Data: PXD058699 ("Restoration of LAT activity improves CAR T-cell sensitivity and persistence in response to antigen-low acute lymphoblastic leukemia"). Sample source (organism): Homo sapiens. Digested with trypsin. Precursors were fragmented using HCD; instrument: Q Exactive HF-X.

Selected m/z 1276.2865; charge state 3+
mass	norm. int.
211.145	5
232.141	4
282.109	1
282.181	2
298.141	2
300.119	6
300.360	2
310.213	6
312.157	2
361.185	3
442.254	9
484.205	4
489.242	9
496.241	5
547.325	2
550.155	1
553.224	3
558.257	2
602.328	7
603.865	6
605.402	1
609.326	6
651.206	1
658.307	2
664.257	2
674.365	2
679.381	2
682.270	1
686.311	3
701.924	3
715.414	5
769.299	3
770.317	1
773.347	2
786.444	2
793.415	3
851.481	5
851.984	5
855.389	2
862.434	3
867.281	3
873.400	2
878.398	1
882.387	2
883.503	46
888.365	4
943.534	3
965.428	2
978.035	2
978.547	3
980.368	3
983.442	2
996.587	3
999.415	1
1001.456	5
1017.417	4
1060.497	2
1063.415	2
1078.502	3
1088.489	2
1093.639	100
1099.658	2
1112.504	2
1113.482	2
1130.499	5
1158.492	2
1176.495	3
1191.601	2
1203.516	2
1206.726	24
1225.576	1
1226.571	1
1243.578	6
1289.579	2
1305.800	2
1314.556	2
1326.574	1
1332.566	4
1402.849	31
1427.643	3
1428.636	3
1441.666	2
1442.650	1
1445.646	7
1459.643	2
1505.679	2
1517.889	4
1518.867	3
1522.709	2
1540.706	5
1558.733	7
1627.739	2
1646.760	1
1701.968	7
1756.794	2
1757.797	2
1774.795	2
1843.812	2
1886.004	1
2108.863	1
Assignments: 232.141: y2; 361.185: y3; 489.242: y4; 602.328: y5; 715.414: y6; 786.444: y7; 883.503: y8; 442.254: y8++; 996.587: y9; 1093.639: y10; 547.325: y10++; 1206.726: y11; 603.865: y11++; 1305.800: y12; 1402.849: y13; 701.924: y13++; 1517.889: y14; 1701.968: y16; 851.481: y16++; 943.534: y18++; 1191.601: y22++; 658.307: b7; 873.400: b9; 1001.456: b10; 1088.489: b11; 1203.516: b12; 1332.566: b13; 1445.646: b14; 1558.733: b15; 1774.795: b17; 978.035: y19-H3PO4++; 298.141: b3-H2O; 855.389: b9-H2O; 983.442: b10-H2O; 1314.556: b13-H2O; 1427.643: b14-H2O; 1428.636: b14-NH3; 1540.706: b15-H2O; 1627.739: b16-H2O; 1756.794: b17-H2O; 1757.797: b17-NH3; 1843.812: b18-H3PO4; 2108.863: b20-NH3; 1060.497: a11; 211.145: int LP; 282.109: int PSD-H2O; 282.181: int LPA; 300.119: int PSD; 310.213: int PVL; 312.157: int DPV; 484.205: int PSPSD; 496.241: int PSDPV; 558.257: int PGTSSQ; 605.402: int PLPALI; 609.326: int PSDPVL; 851.984: y16++ isotope
Hits:
- VSEPGTSSQQSDEILSES[+79.9663]PSPSDPVLPLPALIQEGR 0.80
- VSEPGTSSQQSDEILSESPS[+79.9663]PSDPVLPLPALIQEGR 0.15
Source protein: Sp110 nuclear body protein (SP110, Q9HB58)
Position in protein: 156-191
Protein's organism: Homo sapiens
Precursor neutral mass: 3825.838 Da